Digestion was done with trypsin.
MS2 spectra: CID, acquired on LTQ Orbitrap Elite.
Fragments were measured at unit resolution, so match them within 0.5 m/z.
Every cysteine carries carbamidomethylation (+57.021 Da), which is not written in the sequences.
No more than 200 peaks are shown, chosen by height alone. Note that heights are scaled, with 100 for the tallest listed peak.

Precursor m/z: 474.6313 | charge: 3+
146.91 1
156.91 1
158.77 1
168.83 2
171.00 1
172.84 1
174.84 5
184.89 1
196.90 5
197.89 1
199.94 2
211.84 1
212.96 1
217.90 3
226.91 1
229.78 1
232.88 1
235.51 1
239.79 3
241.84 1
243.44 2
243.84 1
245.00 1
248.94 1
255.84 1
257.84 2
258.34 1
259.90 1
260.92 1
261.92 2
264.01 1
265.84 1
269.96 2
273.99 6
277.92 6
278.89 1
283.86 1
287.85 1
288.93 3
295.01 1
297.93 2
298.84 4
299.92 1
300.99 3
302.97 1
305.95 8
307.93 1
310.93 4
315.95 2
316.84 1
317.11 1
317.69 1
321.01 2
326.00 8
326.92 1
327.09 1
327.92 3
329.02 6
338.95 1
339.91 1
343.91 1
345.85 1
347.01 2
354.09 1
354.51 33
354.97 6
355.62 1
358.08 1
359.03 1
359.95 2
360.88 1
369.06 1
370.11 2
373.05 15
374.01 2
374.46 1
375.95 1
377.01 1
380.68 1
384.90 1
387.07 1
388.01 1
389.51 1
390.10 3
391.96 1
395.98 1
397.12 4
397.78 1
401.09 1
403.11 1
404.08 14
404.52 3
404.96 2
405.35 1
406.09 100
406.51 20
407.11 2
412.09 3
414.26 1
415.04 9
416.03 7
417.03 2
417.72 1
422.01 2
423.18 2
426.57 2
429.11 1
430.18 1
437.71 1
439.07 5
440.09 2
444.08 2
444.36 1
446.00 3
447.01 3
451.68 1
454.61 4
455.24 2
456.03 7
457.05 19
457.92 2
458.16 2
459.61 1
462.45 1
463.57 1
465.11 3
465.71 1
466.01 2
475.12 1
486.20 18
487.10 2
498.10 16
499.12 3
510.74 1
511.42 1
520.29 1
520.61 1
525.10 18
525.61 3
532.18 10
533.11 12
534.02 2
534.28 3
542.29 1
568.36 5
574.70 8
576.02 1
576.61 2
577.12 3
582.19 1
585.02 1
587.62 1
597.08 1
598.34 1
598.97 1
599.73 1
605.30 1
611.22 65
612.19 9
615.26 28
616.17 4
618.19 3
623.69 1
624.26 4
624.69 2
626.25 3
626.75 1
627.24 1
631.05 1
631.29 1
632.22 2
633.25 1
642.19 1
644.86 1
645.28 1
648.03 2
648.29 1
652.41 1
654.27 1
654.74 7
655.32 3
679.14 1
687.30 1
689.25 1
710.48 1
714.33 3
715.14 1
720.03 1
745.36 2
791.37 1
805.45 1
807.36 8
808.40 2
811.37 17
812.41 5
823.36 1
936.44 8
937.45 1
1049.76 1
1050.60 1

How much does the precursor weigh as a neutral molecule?
Multiplying (m/z − 1.00728) by 3 gives a neutral mass of 1420.872 Da.

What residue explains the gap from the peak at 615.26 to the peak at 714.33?
They sit 99.07 apart, and that matches valine (V) (residue mass 99.07).

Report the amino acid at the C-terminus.
R, that is, arginine.

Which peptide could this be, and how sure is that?
RLDILPVEIVVR
Match confidence: almost certain

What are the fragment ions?
406.09: y7 2+
611.22: b5
354.51: b6 2+
615.26: y5
525.10: b9 2+
486.20: y4
811.37: y7
498.10: b4
373.05: y3
404.08: b7 2+
612.19: b5 13C
936.44: b8
574.70: b10 2+
807.36: b7
273.99: y2
812.41: y7 13C
616.17: y5 13C
714.33: y6
499.12: b4 13C
374.01: y3 13C
808.40: b7 13C
487.10: y4 13C
937.45: b8 13C
715.14: y6 13C

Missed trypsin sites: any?
The chain stayed uncut after R1, which makes 1.

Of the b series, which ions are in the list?
b4, b5, b6, b7, b8, b9 and b10.

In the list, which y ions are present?
y2, y3, y4, y5, y6 and y7.

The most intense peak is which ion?
The ion y7 2+ accounts for m/z 406.09: the last 7 residues (PVEIVVR), charge 2+.